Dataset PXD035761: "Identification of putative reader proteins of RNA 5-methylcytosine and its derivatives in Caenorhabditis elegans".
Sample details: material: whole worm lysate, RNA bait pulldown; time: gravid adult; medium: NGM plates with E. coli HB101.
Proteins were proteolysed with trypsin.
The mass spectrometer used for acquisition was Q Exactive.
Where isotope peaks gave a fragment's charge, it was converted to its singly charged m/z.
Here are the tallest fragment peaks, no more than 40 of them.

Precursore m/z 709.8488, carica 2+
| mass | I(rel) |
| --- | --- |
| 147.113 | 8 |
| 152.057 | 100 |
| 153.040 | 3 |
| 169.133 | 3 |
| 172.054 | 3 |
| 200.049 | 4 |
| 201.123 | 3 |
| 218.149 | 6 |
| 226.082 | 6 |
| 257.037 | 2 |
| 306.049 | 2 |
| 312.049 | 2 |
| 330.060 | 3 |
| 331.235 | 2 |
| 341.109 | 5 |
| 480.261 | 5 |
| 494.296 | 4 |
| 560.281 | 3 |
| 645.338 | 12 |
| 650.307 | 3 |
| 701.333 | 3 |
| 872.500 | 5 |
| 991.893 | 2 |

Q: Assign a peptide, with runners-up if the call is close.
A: ENDSTLQHYLAK (0.99)

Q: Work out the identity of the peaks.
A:
147.113 y1
201.123 y2-NH3
218.149 y2
226.082 b2-H2O
331.235 y3
341.109 b3-H2O
494.296 y4
701.333 p-NH3^2
872.500 y7